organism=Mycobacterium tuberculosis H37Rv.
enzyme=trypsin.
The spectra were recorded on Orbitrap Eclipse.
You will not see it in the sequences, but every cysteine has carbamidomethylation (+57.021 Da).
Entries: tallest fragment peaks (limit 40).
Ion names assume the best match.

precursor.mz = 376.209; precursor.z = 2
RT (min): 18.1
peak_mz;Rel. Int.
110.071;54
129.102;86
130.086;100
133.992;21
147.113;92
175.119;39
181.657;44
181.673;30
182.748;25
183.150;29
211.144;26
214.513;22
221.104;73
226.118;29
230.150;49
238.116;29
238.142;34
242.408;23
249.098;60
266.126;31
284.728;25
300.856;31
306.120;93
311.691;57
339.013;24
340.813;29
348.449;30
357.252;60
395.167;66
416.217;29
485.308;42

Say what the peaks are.
147.113 → y1+ +K
357.252 → y3+ +PI
485.308 → y5+ +GA
311.691 → y6++ +H
395.167 → b4+
129.102 → y1-H2O+
130.086 → y1-NH3+
249.098 → b2-H2O+
306.120 → b3-H2O+
183.150 → PI-CO internal
211.144 → PI internal
226.118 → GAP internal
266.126 → HGA internal
110.071 → immonium H

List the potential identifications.
EHGAPIK
Certainty: high